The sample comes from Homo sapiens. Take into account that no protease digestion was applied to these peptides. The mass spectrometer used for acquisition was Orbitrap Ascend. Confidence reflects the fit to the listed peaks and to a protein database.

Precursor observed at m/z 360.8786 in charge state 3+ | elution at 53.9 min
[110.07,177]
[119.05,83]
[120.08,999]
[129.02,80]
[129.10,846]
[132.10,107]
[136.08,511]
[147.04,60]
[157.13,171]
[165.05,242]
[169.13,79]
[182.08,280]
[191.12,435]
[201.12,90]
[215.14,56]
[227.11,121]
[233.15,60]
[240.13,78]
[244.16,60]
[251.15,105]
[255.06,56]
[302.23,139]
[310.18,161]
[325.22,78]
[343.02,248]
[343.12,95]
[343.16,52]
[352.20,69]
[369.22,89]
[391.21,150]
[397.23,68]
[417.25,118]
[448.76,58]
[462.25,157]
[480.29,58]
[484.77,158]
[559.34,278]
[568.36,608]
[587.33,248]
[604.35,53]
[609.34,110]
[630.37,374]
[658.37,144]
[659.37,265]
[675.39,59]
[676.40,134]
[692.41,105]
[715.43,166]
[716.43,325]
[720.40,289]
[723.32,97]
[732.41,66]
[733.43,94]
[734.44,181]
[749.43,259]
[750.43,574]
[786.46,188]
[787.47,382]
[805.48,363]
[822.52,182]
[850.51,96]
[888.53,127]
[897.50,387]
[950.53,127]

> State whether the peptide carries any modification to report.
Nope.

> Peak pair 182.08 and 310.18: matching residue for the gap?
The residue mass of lysine (K) is 128.09, which matches the gap of 128.10.

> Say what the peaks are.
120.08 [immonium F], 136.08 [immonium Y], 157.13 [a2], 182.08 [y1], 310.18 [y2], 325.22 [PVK internal], 391.21 [FSR internal], 448.76 [y7 2+], 462.25 [AFSR internal], 732.41 [y6-NH3], 749.43 [y6], 950.53 [y8-NH3]

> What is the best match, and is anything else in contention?
* IAFSRPVKY | 98%

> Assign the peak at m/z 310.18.
That's y2 at m/z 310.18, in other words the last 2 residues (KY), charge 1+.